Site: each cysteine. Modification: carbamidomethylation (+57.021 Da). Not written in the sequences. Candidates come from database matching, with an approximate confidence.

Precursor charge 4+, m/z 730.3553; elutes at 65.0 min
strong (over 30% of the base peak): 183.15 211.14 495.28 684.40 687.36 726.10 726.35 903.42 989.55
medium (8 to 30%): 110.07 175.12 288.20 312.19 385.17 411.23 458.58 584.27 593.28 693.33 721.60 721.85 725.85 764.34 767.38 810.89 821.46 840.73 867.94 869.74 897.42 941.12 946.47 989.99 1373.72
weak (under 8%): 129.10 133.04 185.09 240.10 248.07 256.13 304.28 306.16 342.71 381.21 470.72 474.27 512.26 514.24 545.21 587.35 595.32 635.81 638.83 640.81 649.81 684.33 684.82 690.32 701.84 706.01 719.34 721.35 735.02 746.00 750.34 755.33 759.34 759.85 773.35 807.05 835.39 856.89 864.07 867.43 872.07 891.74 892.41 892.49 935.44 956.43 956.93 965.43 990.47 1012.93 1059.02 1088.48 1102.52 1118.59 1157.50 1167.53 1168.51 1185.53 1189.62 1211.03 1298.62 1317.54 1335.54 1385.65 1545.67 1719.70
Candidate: PLTSTSESHSGTLSCPSAEPAHPLGELR 99%
Modifications: only the fixed ones
Theoretical neutral mass: 2917.3876 Da
Bond coverage: 24 of 27
Protein match: Zinc finger and BTB domain-containing protein 39 (ZBTB39, O15060)
Residues: 133-160
Species: Homo sapiens
Precursor neutral mass: 2917.392 Da
Explained peaks:
175.12 y1
288.20 y2
474.27 y4
587.35 y5
684.40 y6
342.71 y6 2+
821.46 y7
411.23 y7 2+
892.49 y8
989.55 y9
495.28 y9 2+
1118.59 y10
1189.62 y11
595.32 y11 2+
638.83 y12 2+
1373.72 y13
687.36 y13 2+
458.58 y13 3+
767.38 y14 2+
810.89 y15 2+
867.43 y16 2+
946.47 y18 2+
989.99 y19 2+
706.01 y20 3+
735.02 y21 3+
807.05 y23 3+
840.73 y24 3+
869.74 y25 3+
903.42 y26 3+
941.12 y27 3+
211.14 b2
312.19 b3
470.72 b9 2+
514.24 b10 2+
1185.53 b12
593.28 b12 2+
1298.62 b13
649.81 b13 2+
1385.65 b14
693.33 b14 2+
1545.67 b15
773.35 b15 2+
965.43 b19 2+
381.21 b4-H2O
1167.53 b12-H2O
584.27 b12-H2O 2+
640.81 b13-H2O 2+
684.33 b14-H2O 2+
764.34 b15-H2O 2+
956.43 b19-H2O 2+
183.15 a2
725.85 precursor-H2O 4+
726.10 precursor-NH3 4+
185.09 internal PS
248.07 internal SC
256.13 internal PSA
306.16 internal PAH
385.17 internal PSAE
110.07 H immonium
133.04 C(cam) immonium
684.82 b14-H2O 2+ 13C
726.35 precursor-NH3 4+ 13C
867.94 y16 2+ 13C
956.93 b19-H2O 2+ 13C

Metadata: Organism(s): Homo sapiens. Sample conditions: strain: U2OS; material: cells; method: Q Exactive HF. Protease: trypsin. Fragmentation type: HCD.